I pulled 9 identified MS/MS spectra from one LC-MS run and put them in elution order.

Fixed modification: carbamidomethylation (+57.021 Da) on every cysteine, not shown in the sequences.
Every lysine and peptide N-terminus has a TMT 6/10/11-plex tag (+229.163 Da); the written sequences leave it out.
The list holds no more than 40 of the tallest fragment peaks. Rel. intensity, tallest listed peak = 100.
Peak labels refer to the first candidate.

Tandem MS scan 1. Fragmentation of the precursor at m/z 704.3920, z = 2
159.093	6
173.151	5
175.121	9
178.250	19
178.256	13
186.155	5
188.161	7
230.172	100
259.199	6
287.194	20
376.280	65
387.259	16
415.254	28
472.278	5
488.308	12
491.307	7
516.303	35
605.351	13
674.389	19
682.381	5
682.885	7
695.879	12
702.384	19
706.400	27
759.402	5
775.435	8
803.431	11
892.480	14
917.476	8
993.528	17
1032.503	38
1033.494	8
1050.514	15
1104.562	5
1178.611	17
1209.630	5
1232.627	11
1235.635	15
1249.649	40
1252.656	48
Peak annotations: 159.093 imm. W, 230.172 whole tag, 259.199 a1, 287.194 b1, 376.280 y1, 387.259 a2, 415.254 b2, 488.308 a3, 491.307 y2, 516.303 b3, 605.351 y3, 674.389 a4, 695.879 precursor-NH3++, 702.384 b4, 706.400 y4, 775.435 a5, 803.431 b5, 892.480 y5, 917.476 b6, 993.528 y6, 1032.503 b7, 1104.562 y7-NH3
Interpretation: GQTWTNDK (prob. 99%)
Intensity explained: 67%
Taxon: Desulfitobacterium hafniense

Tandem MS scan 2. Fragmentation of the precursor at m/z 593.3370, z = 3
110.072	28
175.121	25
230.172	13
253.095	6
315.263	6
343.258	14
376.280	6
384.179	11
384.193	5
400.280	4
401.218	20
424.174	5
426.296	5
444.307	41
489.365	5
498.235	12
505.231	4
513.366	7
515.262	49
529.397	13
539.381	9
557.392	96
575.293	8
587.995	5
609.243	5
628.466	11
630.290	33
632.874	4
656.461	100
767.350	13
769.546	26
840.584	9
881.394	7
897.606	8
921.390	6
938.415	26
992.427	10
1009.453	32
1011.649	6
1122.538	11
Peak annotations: 110.072 imm. H, 175.121 y1, 230.172 whole tag, 253.095 internal-HD, 315.263 a1, 343.258 b1, 384.179 y6++, 384.193 y3-NH3, 401.218 y3, 426.296 b2-H2O, 444.307 b2, 498.235 y4-NH3, 505.231 y9++, 515.262 y4, 529.397 a3, 539.381 b3-H2O, 557.392 b3, 628.466 a4, 630.290 y5, 656.461 b4, 767.350 y6, 769.546 b5, 840.584 b6, 881.394 y7, 897.606 b7, 921.390 y8-NH3, 938.415 y8, 992.427 y9-NH3, 1009.453 y9, 1011.649 b8, 1122.538 y10
Interpretation: LTLVIAGNHDNPER (prob. 99%)
Intensity explained: 93%
Taxon: Desulfitobacterium hafniense

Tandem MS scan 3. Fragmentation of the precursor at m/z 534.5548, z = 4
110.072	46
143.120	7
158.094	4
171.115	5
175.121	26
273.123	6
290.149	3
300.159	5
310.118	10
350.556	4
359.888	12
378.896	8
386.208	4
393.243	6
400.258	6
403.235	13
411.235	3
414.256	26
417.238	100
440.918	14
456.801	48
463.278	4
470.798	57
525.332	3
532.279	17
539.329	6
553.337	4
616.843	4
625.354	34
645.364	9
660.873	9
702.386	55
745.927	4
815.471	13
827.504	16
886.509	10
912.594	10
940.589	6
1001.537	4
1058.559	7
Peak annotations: 110.072 imm. H, 143.120 internal-GI-CO, 158.094 y1-NH3, 171.115 internal-GI, 175.121 y1, 273.123 y2-NH3, 290.149 y2, 300.159 internal-DAL, 310.118 internal-HGD, 359.888 b8+++, 378.896 b9+++, 386.208 y3-NH3, 403.235 y3, 414.256 b6++, 417.238 b10+++, 440.918 b11+++, 470.798 b7++, 532.279 y4, 539.329 b8++, 553.337 b3-NH3, 616.843 b10-NH3++, 625.354 b10++, 645.364 y5, 660.873 b11++, 702.386 y6, 745.927 b13++, 815.471 y7, 827.504 b6, 886.509 y8, 912.594 a7, 940.589 b7, 1001.537 y9, 1058.559 y10
Interpretation: RPSLSGIHGDALGLELDR (prob. 99%)
Intensity explained: 88%
Taxon: Desulfitobacterium hafniense

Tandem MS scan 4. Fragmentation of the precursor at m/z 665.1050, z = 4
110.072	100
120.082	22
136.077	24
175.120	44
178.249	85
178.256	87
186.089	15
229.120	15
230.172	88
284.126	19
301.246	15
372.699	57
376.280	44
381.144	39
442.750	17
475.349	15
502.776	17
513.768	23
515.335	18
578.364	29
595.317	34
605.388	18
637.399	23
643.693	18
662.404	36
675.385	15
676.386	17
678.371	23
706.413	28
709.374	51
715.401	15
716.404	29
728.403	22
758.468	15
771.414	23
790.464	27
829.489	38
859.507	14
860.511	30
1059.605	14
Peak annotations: 110.072 imm. H, 120.082 imm. F, 175.120 y1, 230.172 whole tag, 372.699 b4++, 502.776 b6++, 515.335 y5, 595.317 b8++, 662.404 y6, 709.374 b10++, 790.464 y7
Interpretation: RNEDFIANLDANQHQFVAVAR (prob. 90%)
Intensity explained: 39%
Taxon: Desulfitobacterium hafniense

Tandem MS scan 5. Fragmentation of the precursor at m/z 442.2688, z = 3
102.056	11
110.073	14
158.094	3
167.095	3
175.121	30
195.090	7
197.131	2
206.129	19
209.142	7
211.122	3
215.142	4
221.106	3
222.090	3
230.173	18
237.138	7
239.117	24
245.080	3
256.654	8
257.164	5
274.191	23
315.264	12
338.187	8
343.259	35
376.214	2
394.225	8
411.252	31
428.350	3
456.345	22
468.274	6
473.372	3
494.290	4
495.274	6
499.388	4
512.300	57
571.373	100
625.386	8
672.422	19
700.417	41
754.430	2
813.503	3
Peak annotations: 102.056 imm. E, 110.073 imm. H, 158.094 y1-NH3, 175.121 y1, 197.131 internal-IT-H2O, 206.129 y3++, 209.142 internal-HV-CO, 211.122 internal-TH-CO, 215.142 internal-IT, 221.106 internal-TH-H2O, 230.173 whole tag, 237.138 internal-HV, 239.117 internal-TH, 245.080 internal-DE, 256.654 y4++, 257.164 y2-NH3, 274.191 y2, 315.264 a1, 338.187 internal-THV, 343.259 b1, 394.225 y3-NH3, 411.252 y3, 428.350 a2, 456.345 b2, 494.290 y4-H2O, 495.274 y4-NH3, 512.300 y4, 571.373 b3, 625.386 y5, 672.422 a4, 700.417 b4, 754.430 y6, 813.503 b5
Interpretation: LLDEITHVR (prob. 99%)
Intensity explained: 95%
Taxon: Desulfitobacterium hafniense

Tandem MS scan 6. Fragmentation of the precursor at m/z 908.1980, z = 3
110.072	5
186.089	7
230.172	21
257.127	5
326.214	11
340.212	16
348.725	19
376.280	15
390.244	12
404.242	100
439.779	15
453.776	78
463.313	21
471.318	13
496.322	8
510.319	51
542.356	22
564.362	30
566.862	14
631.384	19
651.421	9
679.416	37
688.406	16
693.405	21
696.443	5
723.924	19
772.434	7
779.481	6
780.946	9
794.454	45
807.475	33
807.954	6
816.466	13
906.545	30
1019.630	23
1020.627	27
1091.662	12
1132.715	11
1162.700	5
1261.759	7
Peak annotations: 110.072 imm. H, 186.089 internal-NA, 230.172 whole tag, 257.127 internal-ANA, 340.212 b4++, 376.280 y1, 404.242 b5++, 453.776 b6++, 463.313 y2, 471.318 b2, 510.319 b7++, 542.356 b3, 564.362 y3, 566.862 b8++, 631.384 b9++, 651.421 a4, 679.416 b4, 688.406 b10++, 693.405 y4, 723.924 b11++, 772.434 b12-NH3++, 779.481 a5, 780.946 b12++, 794.454 y5, 807.475 b5, 807.954 b13-NH3++, 816.466 b13++, 906.545 b6, 1019.630 b7, 1020.627 y7, 1091.662 y8, 1132.715 b8, 1162.700 y9, 1261.759 b9
Interpretation: LQAHQVLLENANAALLTETSK (prob. 99%)
Intensity explained: 91%
Taxon: Desulfitobacterium hafniense

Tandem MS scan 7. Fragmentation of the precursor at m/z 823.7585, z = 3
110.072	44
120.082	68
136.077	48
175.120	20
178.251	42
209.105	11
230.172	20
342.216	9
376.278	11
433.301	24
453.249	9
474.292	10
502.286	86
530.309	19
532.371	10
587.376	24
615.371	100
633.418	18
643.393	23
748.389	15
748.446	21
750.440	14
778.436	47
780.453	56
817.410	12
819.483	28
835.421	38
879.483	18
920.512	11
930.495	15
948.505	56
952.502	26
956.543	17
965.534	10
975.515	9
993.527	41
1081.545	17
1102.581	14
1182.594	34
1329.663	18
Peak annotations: 110.072 imm. H, 120.082 imm. F, 136.077 imm. Y, 175.120 y1, 230.172 whole tag, 474.292 a3, 502.286 b3, 530.309 y4, 587.376 a4, 615.371 b4, 643.393 y5, 750.440 a5, 778.436 b5, 780.453 y6, 879.483 b6, 952.502 y8, 965.534 a7, 975.515 b7-H2O, 993.527 b7, 1081.545 y9, 1182.594 y10, 1329.663 y11
Interpretation: GSQLYTNFFTEGDHLNLQR (prob. 99%)
Intensity explained: 68%
Taxon: Desulfitobacterium hafniense

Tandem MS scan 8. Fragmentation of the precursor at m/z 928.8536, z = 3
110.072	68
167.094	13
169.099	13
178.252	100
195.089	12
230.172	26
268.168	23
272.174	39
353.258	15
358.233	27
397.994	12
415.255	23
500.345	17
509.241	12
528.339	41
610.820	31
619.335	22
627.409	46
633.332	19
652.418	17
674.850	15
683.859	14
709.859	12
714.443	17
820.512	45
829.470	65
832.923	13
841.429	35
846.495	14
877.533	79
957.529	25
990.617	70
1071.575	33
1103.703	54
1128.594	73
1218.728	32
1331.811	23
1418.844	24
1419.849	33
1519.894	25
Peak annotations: 110.072 imm. H, 167.094 internal-GH-CO, 169.099 internal-PA, 195.089 internal-GH, 230.172 whole tag, 268.168 internal-LGP, 272.174 y2, 358.233 b1, 415.255 b2, 500.345 a3, 528.339 b3, 627.409 b4, 633.332 b10++, 652.418 y6, 674.850 b11-H2O++, 683.859 b11++, 714.443 b5, 820.512 y8, 829.470 b6, 841.429 b14++, 877.533 y9, 957.529 b7, 990.617 y10, 1071.575 b8, 1103.703 y11, 1128.594 b9, 1218.728 y12, 1331.811 y13, 1418.844 y14, 1419.849 y14 13C, 1519.894 y15
Interpretation: QGIVSDQNGHTSLDILGPAPAVIPR (prob. 99%)
Intensity explained: 82%
Taxon: Desulfitobacterium hafniense

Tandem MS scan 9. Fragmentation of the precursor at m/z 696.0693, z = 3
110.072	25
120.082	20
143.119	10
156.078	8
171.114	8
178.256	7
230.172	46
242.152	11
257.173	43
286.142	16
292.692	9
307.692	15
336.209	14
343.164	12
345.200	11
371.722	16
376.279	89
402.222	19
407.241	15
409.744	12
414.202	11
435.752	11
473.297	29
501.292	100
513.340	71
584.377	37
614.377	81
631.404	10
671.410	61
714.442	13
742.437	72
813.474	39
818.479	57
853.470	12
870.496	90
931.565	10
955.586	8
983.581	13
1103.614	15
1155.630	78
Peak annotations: 110.072 imm. H, 120.082 imm. F, 143.119 internal-GL-CO, 171.114 internal-GL, 230.172 whole tag, 242.152 internal-LQ, 257.173 y2++, 286.142 internal-LGD, 292.692 y3++, 336.209 y4++, 343.164 internal-GLGD, 345.200 b1, 376.279 y1, 402.222 b2, 409.744 y5++, 473.297 a3, 501.292 b3, 513.340 y2, 584.377 y3, 614.377 b4, 671.410 y4, 714.442 a5, 742.437 b5, 813.474 b6, 818.479 y5, 853.470 b7-NH3, 870.496 b7, 931.565 y6, 955.586 a8, 983.581 b8, 1103.614 y8, 1155.630 b10
Interpretation: DGVLQAGLGDIFSAHK (prob. 99%)
Intensity explained: 92%
Taxon: Desulfitobacterium hafniense

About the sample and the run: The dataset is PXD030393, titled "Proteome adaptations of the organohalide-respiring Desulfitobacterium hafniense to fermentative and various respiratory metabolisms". Taxonomy: Desulfitobacterium hafniense DCB-2. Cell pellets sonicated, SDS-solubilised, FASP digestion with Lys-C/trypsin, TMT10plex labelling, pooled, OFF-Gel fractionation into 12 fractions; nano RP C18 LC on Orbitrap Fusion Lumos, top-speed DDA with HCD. Conditions of this sample: strain: DCB-2; material: cells; extract: OFF-Gel peptide fraction; fraction: 05. The peptides come from proteins digested with trypsin. Tandem mass spectra were obtained on Orbitrap Fusion Lumos by means of HCD fragmentation.